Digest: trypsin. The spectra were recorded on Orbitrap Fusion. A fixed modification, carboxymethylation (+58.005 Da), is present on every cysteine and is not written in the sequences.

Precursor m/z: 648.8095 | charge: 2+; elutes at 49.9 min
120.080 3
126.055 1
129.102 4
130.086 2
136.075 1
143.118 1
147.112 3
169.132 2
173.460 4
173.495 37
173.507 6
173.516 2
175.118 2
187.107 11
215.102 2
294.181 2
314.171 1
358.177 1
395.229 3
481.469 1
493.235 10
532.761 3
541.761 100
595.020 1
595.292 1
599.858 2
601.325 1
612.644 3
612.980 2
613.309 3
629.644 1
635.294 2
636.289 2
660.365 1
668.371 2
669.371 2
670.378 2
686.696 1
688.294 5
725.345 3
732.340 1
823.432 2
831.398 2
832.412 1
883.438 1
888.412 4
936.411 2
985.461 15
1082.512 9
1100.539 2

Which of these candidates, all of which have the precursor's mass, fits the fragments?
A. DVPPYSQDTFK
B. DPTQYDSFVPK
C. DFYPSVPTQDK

A fits best.

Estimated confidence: confident
Assignments: y1 +K (147.112), y2 +F (294.181), y3 +T (395.229), y6 +SQD (725.345), y7 +Y (888.412), y8 +P (985.461), y8++ (493.235), y9 +P (1082.512), y9++ (541.761), b2 +DV (215.102), y1-H2O (129.102), y1-NH3 (130.086), y9-H2O++ (532.761), a2 (187.107), internal-PPY (358.177), internal-PPYSQD (688.294), imm F (120.080), imm Y (136.075)